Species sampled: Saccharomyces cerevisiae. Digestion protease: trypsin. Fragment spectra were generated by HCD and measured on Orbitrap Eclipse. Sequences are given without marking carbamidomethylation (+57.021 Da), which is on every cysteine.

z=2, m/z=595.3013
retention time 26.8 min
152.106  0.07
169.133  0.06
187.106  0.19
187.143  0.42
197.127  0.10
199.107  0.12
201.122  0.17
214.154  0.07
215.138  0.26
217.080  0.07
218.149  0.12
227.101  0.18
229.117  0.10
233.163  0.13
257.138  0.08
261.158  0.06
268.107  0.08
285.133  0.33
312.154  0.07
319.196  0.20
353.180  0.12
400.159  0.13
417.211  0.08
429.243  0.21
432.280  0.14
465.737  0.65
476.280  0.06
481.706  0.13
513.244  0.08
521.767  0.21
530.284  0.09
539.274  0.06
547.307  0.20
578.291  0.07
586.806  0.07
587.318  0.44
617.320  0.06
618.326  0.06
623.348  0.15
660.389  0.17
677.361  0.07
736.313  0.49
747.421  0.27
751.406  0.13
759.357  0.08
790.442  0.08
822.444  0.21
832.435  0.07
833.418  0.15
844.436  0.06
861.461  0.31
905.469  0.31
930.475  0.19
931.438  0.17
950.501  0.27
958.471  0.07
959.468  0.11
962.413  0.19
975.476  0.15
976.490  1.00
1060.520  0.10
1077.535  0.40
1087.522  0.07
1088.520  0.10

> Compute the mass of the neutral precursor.
Multiplying (m/z − 1.00728) by 2 gives a neutral mass of 1188.588 Da.

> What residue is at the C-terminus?
The residue is lysine (K).

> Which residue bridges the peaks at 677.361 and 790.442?
Here the gap is 113.081, a match for leucine or isoleucine (L/I) with its residue mass of 113.084.

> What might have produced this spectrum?
FHDLFTPNAK
Conf.: very strong

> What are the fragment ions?
y2-17 (201.122), y2 (218.149), a2 (257.138), b2 (285.133), b3 (400.159), y4 (429.243), b4 (513.244), y9^2 (521.767), y6 (677.361), y7 (790.442), y8 (905.469)
Likely also present: LTDNSLDITAK (2+, m/z 595.82): b2 (215.138), y3 (319.196), y4 (432.280), y5 (547.307), y6 (660.389), y7 (747.421), y8 (861.461), y9 (976.490), y10 (1077.535)